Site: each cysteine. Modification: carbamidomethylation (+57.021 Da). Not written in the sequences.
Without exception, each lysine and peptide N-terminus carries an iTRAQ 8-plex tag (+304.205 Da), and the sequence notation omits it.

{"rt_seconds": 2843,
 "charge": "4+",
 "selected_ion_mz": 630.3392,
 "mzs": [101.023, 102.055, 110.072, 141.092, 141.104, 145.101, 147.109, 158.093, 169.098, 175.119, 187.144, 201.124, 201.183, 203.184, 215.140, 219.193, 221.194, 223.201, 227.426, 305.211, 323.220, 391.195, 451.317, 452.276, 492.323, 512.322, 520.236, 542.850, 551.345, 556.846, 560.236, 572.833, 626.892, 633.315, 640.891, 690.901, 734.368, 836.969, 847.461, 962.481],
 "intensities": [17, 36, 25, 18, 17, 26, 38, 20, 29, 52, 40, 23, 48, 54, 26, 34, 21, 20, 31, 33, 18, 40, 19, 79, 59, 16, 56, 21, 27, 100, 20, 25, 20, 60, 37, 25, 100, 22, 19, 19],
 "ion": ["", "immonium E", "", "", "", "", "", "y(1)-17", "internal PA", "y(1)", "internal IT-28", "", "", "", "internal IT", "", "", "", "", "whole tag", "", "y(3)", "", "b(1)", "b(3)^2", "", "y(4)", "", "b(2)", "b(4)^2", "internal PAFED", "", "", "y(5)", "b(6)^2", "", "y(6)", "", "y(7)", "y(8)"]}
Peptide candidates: {"FVKEPAFEDITLESER": "very likely"}
Mods: only the fixed ones | Molecular formula: C100[13C]14H180N26[15N]2O35 | Monoisotopic mass: 2517.3576 Da | Error: -11.9 ppm | Matched intensity: 61% | Bonds covered: 12 of 15 | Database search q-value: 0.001

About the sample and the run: The material is from Capra hircus. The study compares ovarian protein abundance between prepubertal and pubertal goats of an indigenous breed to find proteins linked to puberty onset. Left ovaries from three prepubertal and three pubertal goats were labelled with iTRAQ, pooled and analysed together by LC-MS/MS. Recorded for this sample: strain: Anhui white goat; material: ovary; itraq mix: prepubertal and pubertal ovaries. Proteins were subjected to digestion with trypsin. The instrument in this experiment was Q Exactive HF.